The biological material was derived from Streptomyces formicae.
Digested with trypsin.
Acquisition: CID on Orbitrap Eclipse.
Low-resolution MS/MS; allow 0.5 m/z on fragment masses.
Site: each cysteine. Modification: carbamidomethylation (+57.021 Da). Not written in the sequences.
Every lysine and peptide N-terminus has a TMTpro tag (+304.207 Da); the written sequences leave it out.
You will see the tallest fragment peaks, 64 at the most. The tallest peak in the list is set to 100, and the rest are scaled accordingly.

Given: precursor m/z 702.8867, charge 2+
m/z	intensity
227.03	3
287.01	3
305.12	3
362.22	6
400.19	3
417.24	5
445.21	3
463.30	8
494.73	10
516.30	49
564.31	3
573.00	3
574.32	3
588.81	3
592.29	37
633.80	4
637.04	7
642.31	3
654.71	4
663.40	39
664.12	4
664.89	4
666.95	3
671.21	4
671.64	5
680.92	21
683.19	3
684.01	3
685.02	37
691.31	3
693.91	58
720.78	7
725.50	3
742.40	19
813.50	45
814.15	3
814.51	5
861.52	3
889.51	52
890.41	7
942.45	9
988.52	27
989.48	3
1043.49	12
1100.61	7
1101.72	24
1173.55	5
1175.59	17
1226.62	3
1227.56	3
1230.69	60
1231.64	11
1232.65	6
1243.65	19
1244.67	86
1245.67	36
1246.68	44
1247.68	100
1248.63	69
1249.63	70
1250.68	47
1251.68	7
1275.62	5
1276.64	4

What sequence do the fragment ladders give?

The precursor appears at m/z 702.8867 with charge 2+; its neutral mass is 1403.759 Da.

In the y series, reading runs from the C-terminus and begins at water plus a proton (19.018):
y 417.24: +398.22 = a stretch that the mass alone does not identify
y 516.30: +99.06 = V
y 742.40: +226.10 = maybe E + P, or L/I + L/I; order not shown
y 813.50: +71.10 = A
y 942.45: +128.95 = E
y 1043.49: +101.04 = T
From: last y ion; to: whole peptide (MH+); difference: 361.28 = G with the terminal +304.21

In the b series, reading runs from the N-terminus and begins at a proton (1.007):
b1 362.22: +361.21 = G with the terminal +304.21
b2 463.30: +101.08 = T
b3 592.29: +128.99 = E
b4 663.40: +71.11 = A
b6 889.51: +226.11 = maybe E + P, or L/I + L/I; order not shown
b7 988.52: +99.01 = V
b8 1101.72: +113.20 = L/I
b9 1230.69: +128.97 = E
Going from the last b ion to the whole peptide (MH+ minus water): 156.07 = R

Reading, N- to C-terminus: GTEA<226.11>VLER (unresolved stretches are given as masses). L stands for leucine or isoleucine, which have the same mass.

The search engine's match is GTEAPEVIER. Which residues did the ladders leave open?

226.11 = PE (calculated 226.095)
Total: 1403.758 Da calculated, 1403.759 Da from the precursor.

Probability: 0.99
Fragment annotation: 417.24 y3, 516.30 y4, 742.40 y6, 813.50 y7, 942.45 y8, 1043.49 y9, 362.22 b1, 463.30 b2, 592.29 b3, 663.40 b4, 889.51 b6, 988.52 b7, 1101.72 b8, 1230.69 b9, 400.19 y3-NH3, 445.21 b2-H2O, 574.32 b3-H2O, 564.31 a3, 861.52 a6, 693.91 precursor-H2O++, 890.41 b6 iso1, 989.48 b7 iso1, 1231.64 b9 iso1